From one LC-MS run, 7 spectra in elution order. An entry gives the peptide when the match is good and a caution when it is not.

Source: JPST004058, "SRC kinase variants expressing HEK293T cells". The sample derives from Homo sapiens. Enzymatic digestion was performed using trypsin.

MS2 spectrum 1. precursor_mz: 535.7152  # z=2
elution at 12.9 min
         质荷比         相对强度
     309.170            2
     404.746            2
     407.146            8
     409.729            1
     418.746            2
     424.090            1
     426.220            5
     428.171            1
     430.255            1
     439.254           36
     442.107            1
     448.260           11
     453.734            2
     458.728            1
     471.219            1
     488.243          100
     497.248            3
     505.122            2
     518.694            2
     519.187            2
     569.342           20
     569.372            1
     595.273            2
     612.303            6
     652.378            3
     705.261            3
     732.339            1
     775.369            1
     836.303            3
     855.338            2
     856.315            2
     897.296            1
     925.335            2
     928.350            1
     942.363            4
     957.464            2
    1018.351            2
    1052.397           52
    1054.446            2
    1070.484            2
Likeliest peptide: QSY[Phospho]WNHR (fairly high)
Matched intensity: 8%; Bond coverage: 4 of 6; Source protein: Chromodomain-helicase-DNA-binding protein 4 (CHD4, Q14839); Observed mass: 1069.416 Da
Annotated peaks:
ion	m/z
y3	426.22
y5++	428.17
b3-NH3	442.11
y4-NH3	595.27
y4	612.30
y5	855.34
y6-NH3	925.34
y6	942.36

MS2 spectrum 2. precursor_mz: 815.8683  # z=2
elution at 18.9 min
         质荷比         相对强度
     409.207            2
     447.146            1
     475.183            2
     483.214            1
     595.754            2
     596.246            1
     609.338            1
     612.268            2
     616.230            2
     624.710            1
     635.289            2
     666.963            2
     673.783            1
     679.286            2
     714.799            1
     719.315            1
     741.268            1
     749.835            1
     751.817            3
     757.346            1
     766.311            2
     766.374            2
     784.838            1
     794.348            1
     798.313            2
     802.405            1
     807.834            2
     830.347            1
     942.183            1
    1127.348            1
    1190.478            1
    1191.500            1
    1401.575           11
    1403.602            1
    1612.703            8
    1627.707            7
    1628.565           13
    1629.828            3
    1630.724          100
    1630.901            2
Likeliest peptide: KTPNPANQY[Phospho]QFDK (fairly high)
Matched intensity: 62%; Bond coverage: 5 of 12; Source protein: THO complex subunit 5 (THOC5, Q13769); Observed mass: 1629.722 Da
Annotated peaks:
ion	m/z
y3	409.21
y9++	595.75
b6	609.34
y12++	751.82
y9	1190.48
y11	1401.58
precursor	1630.72

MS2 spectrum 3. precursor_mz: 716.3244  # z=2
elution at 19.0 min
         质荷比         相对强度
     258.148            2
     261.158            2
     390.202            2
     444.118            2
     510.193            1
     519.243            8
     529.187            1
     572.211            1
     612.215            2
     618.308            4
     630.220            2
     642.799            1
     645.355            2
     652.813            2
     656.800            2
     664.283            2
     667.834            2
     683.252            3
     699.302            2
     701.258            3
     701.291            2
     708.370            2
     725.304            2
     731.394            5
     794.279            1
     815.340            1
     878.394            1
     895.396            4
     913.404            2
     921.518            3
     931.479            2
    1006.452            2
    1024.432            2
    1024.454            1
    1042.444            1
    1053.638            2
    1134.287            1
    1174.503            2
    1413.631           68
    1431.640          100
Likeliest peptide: EKY[Phospho]EAIVEENK (high)
Matched intensity: 58%; Bond coverage: 8 of 10; Source protein: c-Myc-binding protein (MYCBP, Q99417); Observed mass: 1430.634 Da
Annotated peaks:
ion	m/z
b2	258.15
y2	261.16
y3	390.20
y4	519.24
b4-H2O	612.22
y5	618.31
b4	630.22
y10-H2O++	642.80
b5-H2O	683.25
b5	701.26
y6	731.39
b7-H2O	895.40
b7	913.40
y8	931.48
b8-H2O	1024.43
b8	1042.44
y9	1174.50
precursor	1431.64

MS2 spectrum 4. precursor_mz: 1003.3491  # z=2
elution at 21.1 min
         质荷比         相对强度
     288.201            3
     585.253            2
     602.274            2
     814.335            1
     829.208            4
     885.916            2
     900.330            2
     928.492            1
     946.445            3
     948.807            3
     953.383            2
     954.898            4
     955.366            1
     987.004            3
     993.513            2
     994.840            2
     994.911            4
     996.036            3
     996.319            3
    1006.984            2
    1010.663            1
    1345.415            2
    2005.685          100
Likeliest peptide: FHGDQEC[Carbamidomethyl]Y[Phospho]Y[Phospho]QDDLR (low)
Observed mass: 2004.684 Da
Annotated peaks:
ion	m/z
y2	288.20
b5	585.25
precursor-NH3++	994.84
precursor	2005.69

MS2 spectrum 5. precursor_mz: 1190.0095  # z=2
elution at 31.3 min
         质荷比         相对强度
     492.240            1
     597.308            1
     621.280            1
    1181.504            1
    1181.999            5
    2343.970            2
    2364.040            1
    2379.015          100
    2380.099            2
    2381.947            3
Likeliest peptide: QITAQAWDGTTDY[Phospho]QVEETSR (very low) or QITAQAWDGTT[Phospho]DYQVEETSR (very low) or QITAQAWDGT[Phospho]TDYQVEETSR (very low)
The peaks do not settle the modification site.
Observed mass: 2378.004 Da
Annotated peaks under the best match:
ion	m/z
y4	492.24
y5	621.28
precursor-NH3++	1181.50
precursor	2379.02

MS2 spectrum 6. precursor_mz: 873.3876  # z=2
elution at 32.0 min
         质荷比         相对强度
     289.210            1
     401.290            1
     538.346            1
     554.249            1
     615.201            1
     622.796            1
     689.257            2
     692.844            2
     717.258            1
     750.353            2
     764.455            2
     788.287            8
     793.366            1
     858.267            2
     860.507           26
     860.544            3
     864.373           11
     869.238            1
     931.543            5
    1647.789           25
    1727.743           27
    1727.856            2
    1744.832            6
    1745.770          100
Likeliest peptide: C[Carbamidomethyl]SDS[Phospho]DGLAPPQHLIR (low) or C[Carbamidomethyl]S[Phospho]DSDGLAPPQHLIR (very low)
The peaks do not settle the modification site.
Source protein: Cellular tumor antigen p53 (TP53, P04637); Observed mass: 1744.761 Da
Annotated peaks under the best match:
ion	m/z
y3	401.29
y4	538.35
b7-H3PO4	717.26
b8-H3PO4	788.29
y14++	793.37
y7	860.51
precursor-H2O++	864.37
y8	931.54
precursor	1745.77

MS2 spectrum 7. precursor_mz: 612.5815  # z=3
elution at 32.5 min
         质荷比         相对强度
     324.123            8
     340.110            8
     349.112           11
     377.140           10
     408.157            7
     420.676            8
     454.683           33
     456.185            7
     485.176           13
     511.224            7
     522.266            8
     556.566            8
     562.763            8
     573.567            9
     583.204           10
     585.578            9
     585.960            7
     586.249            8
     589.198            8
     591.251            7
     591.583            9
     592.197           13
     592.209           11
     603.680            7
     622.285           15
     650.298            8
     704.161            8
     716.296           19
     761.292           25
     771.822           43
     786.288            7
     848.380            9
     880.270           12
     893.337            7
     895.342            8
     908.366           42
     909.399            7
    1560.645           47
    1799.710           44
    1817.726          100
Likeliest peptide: QM[Oxidation]EDGHTLFDY[Phospho]EVR (fairly high)
Matched intensity: 41%; Bond coverage: 5 of 13; Source protein: E3 ubiquitin-protein ligase UHRF1 (UHRF1, Q96T88); Observed mass: 1834.723 Da
Annotated peaks:
ion	m/z
b6-NH3++	349.11
b7++	408.16
y6++	454.68
b8-NH3++	456.19
y7++	511.22
precursor-CH4SO+++	591.25
precursor-CH4SO+++ isotope	591.58
y11++	716.30
y5	761.29
y12-H2O++	771.82
y6	908.37
y12	1560.65